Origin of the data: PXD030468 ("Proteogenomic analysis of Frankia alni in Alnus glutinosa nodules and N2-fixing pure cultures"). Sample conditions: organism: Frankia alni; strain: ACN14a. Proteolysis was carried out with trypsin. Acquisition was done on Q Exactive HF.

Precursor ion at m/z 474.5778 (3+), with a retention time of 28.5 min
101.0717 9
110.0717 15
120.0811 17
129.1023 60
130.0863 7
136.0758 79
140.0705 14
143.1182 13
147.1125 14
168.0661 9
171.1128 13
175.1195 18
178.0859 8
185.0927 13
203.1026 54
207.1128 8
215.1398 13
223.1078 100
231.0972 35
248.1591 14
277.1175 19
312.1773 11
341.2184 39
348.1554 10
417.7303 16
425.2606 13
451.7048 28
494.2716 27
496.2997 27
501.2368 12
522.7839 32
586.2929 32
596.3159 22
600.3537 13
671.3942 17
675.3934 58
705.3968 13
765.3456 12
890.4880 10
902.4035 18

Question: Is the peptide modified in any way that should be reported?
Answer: Modifications to report: none.

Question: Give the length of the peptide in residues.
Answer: Length: 13 residues.

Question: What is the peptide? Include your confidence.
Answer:
1) TEFGPSQPFKGAR, 0.99

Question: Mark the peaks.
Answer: y6 at 675.3934; a2 at 203.1026; b2 at 231.0972; y10 2+ at 522.7839; y9 2+ at 494.2716; y11 2+ at 596.3159; y1 at 175.1195; immonium F at 120.0811; y8 at 890.4880; immonium Q at 101.0717

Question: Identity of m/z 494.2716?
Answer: Ion y9 2+ is the peak at m/z 494.2716: the last 9 residues (PSQPFKGAR), charge 2+.

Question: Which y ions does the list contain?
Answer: y1, y6, y8, y9, y10 and y11.

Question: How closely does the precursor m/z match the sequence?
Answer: Computed m/z 474.5772, giving +1.2 ppm error.